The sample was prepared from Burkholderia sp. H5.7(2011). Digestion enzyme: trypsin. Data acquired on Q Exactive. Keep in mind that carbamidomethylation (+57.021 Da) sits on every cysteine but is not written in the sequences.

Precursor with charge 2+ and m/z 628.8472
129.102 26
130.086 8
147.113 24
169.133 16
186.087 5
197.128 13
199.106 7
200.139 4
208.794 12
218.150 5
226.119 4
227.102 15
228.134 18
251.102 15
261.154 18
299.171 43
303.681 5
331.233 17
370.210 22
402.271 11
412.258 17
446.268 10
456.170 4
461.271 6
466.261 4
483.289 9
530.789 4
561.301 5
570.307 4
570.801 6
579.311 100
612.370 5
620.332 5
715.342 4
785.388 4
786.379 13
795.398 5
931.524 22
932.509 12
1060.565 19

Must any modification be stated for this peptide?
No reportable modification.

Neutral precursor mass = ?
It comes to 1255.680 Da, via (m/z − 1.00728) × 2.

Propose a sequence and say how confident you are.
VPEGGDKITVNK
Assignment confidence: confident, 99%

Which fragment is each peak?
147.11 y1 | 261.15 y2 | 461.27 y4 | 931.52 y9 | 466.26 y9²⁺ | 1060.57 y10 | 530.79 y10²⁺ | 579.31 y11²⁺ | 197.13 b2 | 129.10 y1-H2O | 130.09 y1-NH3 | 570.31 y11-H2O²⁺ | 570.80 y11-NH3²⁺ | 169.13 a2 | 620.33 precursor-NH3²⁺ | 199.11 int PE-CO | 227.10 int PE | 456.17 int PEGGD

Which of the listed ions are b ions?
b2.

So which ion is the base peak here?
m/z 579.311 is y11²⁺: the last 11 residues (PEGGDKITVNK), charge 2+.